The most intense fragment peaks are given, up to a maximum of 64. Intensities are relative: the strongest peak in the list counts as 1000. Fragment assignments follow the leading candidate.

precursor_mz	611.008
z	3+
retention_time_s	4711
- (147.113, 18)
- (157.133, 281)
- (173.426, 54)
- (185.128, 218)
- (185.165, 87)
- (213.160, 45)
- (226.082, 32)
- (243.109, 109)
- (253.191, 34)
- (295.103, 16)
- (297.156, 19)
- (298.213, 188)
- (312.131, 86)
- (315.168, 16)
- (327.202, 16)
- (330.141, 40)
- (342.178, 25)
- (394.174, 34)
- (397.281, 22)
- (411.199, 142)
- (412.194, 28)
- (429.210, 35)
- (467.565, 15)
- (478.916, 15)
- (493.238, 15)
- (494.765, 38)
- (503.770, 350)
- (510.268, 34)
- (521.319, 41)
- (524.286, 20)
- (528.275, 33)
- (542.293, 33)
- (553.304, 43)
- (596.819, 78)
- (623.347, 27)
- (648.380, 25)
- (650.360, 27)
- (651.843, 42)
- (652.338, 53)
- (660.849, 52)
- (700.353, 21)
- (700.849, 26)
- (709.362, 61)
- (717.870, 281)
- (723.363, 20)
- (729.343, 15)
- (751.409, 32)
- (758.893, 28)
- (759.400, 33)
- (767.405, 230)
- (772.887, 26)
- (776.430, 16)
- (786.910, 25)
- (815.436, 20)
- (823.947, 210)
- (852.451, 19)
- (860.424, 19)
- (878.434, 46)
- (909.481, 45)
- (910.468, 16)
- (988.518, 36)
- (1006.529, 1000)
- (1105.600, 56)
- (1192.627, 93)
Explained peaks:
| m/z | ion |
|---|---|
| 147.11 | y1+ +K |
| 521.32 | y4+ +AFR |
| 650.36 | y5+ +E |
| 751.41 | y6+ +T |
| 852.45 | y7+ +T |
| 909.48 | y8+ +G |
| 1006.53 | y9+ +P |
| 503.77 | y9++ |
| 1105.60 | y10+ +V |
| 553.30 | y10++ |
| 1192.63 | y11+ +S |
| 596.82 | y11++ |
| 660.85 | y12++ +Q |
| 717.87 | y13++ +N |
| 767.41 | y14++ +V |
| 823.95 | y15++ +I |
| 185.13 | b2+ +AI |
| 298.21 | b3+ +I |
| 397.28 | b4+ +V |
| 988.52 | y9-H2O+ |
| 494.77 | y9-H2O++ |
| 651.84 | y12-H2O++ |
| 652.34 | y12-NH3++ |
| 709.36 | y13-NH3++ |
| 758.89 | y14-NH3++ |
| 815.44 | y15-NH3++ |
| 157.13 | a2+ |
| 185.17 | IV-CO internal |
| 213.16 | IV internal |
| 243.11 | NQ internal |
| 297.16 | QSV-H2O internal |
| 312.13 | NQS-H2O internal |
| 315.17 | QSV internal |
| 327.20 | IVN internal |
| 330.14 | NQS internal |
| 342.18 | VNQ internal |
| 429.21 | VNQS internal |
| 759.40 | y14-NH3++ isotope |
Interpretation: AIIVNQSVPGTTEAFRK
Match confidence: high
Elemental formula: C81H135N23O25
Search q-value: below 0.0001
Neutral mass: 1830.002 Da
Order not shown by the fragments: A1-I2, A14-R16

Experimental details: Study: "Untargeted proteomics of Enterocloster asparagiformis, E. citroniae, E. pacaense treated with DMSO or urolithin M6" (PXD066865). Study of urolithin metabolism by gut Enterocloster species. Cultures of E. asparagiformis, E. citroniae and E. pacaense were treated with urolithin M6 or DMSO vehicle, and untargeted proteomics was used to find proteins induced by the urolithin, leading to a 10-hydroxy urolithin dehydroxylase operon (uxd). Proteolysis: trypsin. Spectra from Orbitrap Fusion.